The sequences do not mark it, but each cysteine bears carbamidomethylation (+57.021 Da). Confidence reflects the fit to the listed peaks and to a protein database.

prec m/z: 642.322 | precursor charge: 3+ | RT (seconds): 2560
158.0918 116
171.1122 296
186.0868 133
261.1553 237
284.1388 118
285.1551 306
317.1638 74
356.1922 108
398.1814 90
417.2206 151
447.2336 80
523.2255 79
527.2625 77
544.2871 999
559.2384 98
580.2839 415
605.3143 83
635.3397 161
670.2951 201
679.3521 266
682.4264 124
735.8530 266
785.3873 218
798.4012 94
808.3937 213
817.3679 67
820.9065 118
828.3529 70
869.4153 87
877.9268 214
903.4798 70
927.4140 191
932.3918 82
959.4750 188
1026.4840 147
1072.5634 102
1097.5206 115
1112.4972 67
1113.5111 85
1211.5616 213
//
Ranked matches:
1. GINAVCTHLGCVVPWNK (99%)
Mods: only the fixed ones
Intensity explained: 56%
Cleavages seen: 10 of 16
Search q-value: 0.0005
Measured neutral mass: 1923.944 Da
Specificity: one end was not made by the enzyme
Fragment assignments: 158.0918 [NA-28 internal] | 171.1122 [b2] | 186.0868 [NA internal] | 261.1553 [y2] | 284.1388 [PW internal] | 285.1551 [b3] | 356.1922 [b4] | 398.1814 [PWN internal] | 447.2336 [y3] | 527.2625 [y4-17] | 544.2871 [y4] | 605.3143 [y10(2+)] | 735.8530 [y12(2+)] | 785.3873 [y13(2+)] | 820.9065 [y14(2+)] | 869.4153 [y15-17(2+)] | 877.9268 [y15(2+)] | 959.4750 [y8] | 1072.5634 [y9]

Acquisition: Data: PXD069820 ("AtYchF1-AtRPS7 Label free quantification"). The sample derives from Arabidopsis thaliana. Total protein from 11-day-old whole seedlings, chloroform-methanol precipitation, urea lysis, DTT/iodoacetamide, overnight tryptic digestion, C18 desalting; label-free LC-MS/MS on an Orbitrap Fusion Lumos. Conditions of this sample: material: whole seedlings; time: 11 days old. The sample was digested using trypsin. Run on Orbitrap Fusion Lumos, fragmented with HCD.